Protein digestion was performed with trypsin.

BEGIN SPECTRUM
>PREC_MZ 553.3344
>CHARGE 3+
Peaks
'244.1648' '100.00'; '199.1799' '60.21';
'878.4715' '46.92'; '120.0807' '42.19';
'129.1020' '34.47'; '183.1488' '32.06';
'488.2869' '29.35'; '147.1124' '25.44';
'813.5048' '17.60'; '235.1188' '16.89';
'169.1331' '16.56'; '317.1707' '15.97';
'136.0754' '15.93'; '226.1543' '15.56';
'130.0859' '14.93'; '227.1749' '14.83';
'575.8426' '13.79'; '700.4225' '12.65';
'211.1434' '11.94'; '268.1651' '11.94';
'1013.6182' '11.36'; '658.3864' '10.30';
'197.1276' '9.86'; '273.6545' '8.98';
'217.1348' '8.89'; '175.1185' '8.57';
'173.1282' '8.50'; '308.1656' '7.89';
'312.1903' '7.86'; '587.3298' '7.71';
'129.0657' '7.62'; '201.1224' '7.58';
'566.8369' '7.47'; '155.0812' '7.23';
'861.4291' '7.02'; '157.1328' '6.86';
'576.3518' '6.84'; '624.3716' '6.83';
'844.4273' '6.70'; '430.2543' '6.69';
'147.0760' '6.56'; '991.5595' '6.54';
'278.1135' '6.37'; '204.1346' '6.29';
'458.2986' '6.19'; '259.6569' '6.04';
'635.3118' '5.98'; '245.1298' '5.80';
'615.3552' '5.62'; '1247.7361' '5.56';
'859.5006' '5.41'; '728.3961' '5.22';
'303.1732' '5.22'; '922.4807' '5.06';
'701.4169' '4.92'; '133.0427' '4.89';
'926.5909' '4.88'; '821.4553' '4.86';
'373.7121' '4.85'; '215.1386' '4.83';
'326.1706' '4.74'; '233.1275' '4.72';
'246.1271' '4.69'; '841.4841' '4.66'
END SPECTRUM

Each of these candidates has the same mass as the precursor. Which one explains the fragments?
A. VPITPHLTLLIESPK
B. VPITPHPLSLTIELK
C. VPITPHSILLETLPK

Selected: C, VPITPHSILLETLPK.

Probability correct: 0.99
Peak annotations:
147.1124: y1
244.1648: y2
458.2986: y4
700.4225: y6
813.5048: y7
926.5909: y8
1013.6182: y9
575.8426: y10(2+)
1247.7361: y11
624.3716: y11(2+)
197.1276: b2
129.1020: y1-H2O
130.0859: y1-NH3
226.1543: y2-H2O
566.8369: y10-H2O(2+)
169.1331: a2
312.1903: int PIT